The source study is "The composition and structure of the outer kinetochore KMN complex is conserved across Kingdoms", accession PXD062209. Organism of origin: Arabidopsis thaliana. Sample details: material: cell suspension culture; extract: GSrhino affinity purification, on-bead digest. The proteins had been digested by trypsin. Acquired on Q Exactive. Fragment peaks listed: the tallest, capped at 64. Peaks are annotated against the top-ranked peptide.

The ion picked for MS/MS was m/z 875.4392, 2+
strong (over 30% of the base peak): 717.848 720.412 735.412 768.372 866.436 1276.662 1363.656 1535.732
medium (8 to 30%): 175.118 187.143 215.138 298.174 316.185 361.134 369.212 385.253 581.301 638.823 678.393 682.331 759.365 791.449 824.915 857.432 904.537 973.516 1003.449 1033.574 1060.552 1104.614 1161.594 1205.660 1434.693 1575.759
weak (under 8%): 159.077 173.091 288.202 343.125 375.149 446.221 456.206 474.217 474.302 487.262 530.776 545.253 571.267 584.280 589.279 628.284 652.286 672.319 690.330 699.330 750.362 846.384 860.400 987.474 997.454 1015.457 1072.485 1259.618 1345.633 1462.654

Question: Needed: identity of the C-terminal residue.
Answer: Arginine (R).

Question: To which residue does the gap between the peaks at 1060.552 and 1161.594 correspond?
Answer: Gap: 101.042 | Match: threonine (T) | Residue mass: 101.048

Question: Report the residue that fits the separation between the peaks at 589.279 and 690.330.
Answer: For a gap of 101.051, the match is threonine (T), with residue mass 101.048.

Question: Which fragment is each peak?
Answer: 175.118 (y1+) | 288.202 (y2+) | 474.302 (y4+) | 678.393 (y6+) | 735.412 (y7+) | 973.516 (y9+) | 487.262 (y9++) | 1060.552 (y10+) | 530.776 (y10++) | 1161.594 (y11+) | 581.301 (y11++) | 1363.656 (y13+) | 682.331 (y13++) | 1434.693 (y14+) | 717.848 (y14++) | 1535.732 (y15+) | 768.372 (y15++) | 824.915 (y16++) | 215.138 (b2+) | 316.185 (b3+) | 589.279 (b6+) | 690.330 (b7+) | 1015.457 (b10+) | 1072.485 (b11+) | 1575.759 (b16+) | 1345.633 (y13-H2O+) | 298.174 (b3-H2O+) | 369.212 (b4-H2O+) | 571.267 (b6-H2O+) | 672.319 (b7-H2O+) | 860.400 (b9-H2O+) | 997.454 (b10-H2O+) | 187.143 (a2+) | 987.474 (a10+) | 866.436 (precursor-H2O++) | 159.077 (internal AS) | 173.091 (internal TA) | 375.149 (internal TASD)

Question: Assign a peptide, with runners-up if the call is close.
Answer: TLTASDTSTHGGFSVLR
Confidence: near certain, 99%
Competing matches: none close

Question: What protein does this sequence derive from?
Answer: Auxin response factor 2 (ARF2, Q94JM3), residues 167 to 183 (other genes whose proteins hold it: 5).

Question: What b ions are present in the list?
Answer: b2, b3, b6, b7, b10, b11 and b16.

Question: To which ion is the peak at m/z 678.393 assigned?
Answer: The peak at m/z 678.393 comes from y6+, that is, the last 6 residues (GFSVLR), charge 1+.

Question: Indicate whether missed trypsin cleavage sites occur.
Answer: No, none.